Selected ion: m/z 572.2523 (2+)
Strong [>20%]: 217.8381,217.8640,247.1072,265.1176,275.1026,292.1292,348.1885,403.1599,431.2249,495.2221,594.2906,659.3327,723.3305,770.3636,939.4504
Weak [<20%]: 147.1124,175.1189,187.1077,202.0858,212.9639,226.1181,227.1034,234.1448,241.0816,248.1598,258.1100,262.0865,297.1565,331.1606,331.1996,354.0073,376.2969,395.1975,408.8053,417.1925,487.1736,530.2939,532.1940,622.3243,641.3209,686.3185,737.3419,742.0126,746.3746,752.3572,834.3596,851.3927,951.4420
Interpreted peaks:
- 147.1124: y1
- 234.1448: y2
- 348.1885: y3
- 495.2221: y4
- 594.2906: y5
- 723.3305: y6
- 851.3927: y7
- 331.1606: y3-NH3
- 431.2249: y4-CH4SO
- 530.2939: y5-CH4SO
- 659.3327: y6-CH4SO
- 834.3596: y7-NH3
- 417.1925: y7-H2O^2+
- 275.1026: b2-H2O
- 403.1599: b3-H2O
- 265.1176: a2
- 258.1100: internal QE
- 262.0865: internal M(ox)N
- 292.1292: internal YQ
Putative IDs:
* EYQEVM(ox)NSK: near certain
Chemical formula: C47H74N12O19S; Calculated mass: 1142.4914 Da; Share of listed intensity explained: 52%; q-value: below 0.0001

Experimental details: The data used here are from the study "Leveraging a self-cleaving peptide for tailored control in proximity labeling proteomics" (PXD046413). organism=Homo sapiens. The sample: material: cells; extract: streptavidin pull-down of biotinylated proteins. The proteins were cleaved with trypsin. These spectra were measured on Q Exactive HF. Fragment m/z values are singly charged equivalents where a charge could be assigned, and as recorded otherwise.